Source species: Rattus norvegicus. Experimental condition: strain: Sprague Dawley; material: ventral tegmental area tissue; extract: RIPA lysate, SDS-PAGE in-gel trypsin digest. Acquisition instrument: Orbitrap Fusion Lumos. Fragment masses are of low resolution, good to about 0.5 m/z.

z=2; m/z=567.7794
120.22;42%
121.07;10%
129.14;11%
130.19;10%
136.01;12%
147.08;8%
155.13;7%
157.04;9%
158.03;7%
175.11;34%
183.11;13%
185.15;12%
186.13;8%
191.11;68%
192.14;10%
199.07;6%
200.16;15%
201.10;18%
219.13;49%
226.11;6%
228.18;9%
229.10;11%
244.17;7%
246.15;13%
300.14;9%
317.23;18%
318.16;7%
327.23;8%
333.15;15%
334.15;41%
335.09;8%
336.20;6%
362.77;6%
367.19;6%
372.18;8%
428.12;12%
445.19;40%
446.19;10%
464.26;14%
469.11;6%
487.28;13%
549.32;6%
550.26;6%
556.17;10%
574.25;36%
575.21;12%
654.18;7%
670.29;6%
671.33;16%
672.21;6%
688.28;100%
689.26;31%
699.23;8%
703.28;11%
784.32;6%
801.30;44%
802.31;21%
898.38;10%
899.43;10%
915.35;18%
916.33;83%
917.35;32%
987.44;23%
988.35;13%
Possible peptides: none found
Measured neutral mass: 1133.544 Da